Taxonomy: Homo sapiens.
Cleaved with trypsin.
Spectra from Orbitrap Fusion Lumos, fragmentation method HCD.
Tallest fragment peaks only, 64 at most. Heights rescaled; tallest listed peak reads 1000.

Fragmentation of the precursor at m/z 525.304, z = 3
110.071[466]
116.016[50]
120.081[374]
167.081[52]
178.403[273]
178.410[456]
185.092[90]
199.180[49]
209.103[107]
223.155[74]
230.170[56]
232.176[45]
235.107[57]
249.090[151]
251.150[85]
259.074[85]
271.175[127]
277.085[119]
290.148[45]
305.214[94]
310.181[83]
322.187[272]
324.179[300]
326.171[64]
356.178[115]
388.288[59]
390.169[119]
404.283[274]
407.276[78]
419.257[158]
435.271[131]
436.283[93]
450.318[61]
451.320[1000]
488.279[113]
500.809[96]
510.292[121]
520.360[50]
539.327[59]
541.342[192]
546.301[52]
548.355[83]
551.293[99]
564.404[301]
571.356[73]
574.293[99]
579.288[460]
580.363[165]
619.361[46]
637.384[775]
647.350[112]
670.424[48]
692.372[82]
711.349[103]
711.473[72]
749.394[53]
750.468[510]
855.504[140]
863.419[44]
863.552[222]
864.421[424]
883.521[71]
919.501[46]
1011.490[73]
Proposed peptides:
  M[+15.9949]ELLAHLLGEK[+304.2071]: secure, 99%
Modified residues: oxidation on M1 and a TMTpro tag on K11
Elemental formula: C64[13C]7H121N15[15N]2O20S
Calculated mass: 1572.8870 Da
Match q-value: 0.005
Taxon: Homo sapiens
Residues whose order the peaks leave open: M1-E2, L4-A5
Peak assignments: Imm-H (110.071) | a(2) (249.090) | b(2)-H2O (259.074) | b(2) (277.085) | cleaved tag (305.214) | internal LAH (322.187) | b(3)-CH4SO (326.171) | b(6)²⁺ (356.178) | b(3) (390.169) | internal LLAH (435.271) | y(1) (451.320) | y(6)²⁺ (500.809) | b(5)-CH4SO (510.292) | b(5) (574.293) | y(2) (580.363) | y(3) (637.384) | b(6)-CH4SO (647.350) | b(6) (711.349) | y(4) (750.468) | y(5) (863.552) | b(8)-H2O (919.501)